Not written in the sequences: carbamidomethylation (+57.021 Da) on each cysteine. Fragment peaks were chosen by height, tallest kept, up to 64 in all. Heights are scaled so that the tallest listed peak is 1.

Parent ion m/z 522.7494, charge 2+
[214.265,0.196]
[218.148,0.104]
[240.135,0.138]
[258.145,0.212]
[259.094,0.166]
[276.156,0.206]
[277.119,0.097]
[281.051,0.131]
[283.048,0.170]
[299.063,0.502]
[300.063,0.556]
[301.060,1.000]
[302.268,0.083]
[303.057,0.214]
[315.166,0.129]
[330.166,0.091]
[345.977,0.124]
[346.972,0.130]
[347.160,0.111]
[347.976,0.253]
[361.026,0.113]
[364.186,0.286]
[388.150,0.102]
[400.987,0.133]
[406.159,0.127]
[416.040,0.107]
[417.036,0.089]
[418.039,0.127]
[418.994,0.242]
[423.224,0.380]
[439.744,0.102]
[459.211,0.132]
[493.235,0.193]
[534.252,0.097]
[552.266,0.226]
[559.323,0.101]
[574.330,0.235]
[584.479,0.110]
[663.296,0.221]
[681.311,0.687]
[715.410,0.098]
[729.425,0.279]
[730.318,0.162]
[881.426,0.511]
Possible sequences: {"YK[Lactyl]EEFEK": "favoured, 75%"}
Labelled peaks: 276.156 is y2 +EK, 423.224 is y3 +F, 552.266 is y4 +E, 681.311 is y5 +E, 881.426 is y6 +K[Lactyl], 364.186 is b2 +YK[Lactyl], 493.235 is b3 +E, 258.145 is y2-H2O, 534.252 is y4-H2O, 663.296 is y5-H2O, 347.160 is b2-NH3, 388.150 is EEF-H2O internal, 406.159 is EEF internal, 459.211 is K[Lactyl]EE internal

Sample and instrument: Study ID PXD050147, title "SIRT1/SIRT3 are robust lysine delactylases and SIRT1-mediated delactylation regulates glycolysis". The sample under study is from Homo sapiens. Recorded for this sample: strain: HepG2; material: cells; health: hepatoblastoma; genotype: SIRT1 knockout; extract: lysine lactylation peptide enrichment (pan anti-Kla). For digestion, trypsin was used. Mass spectrometer: Q Exactive HF. Fragmentation method: HCD.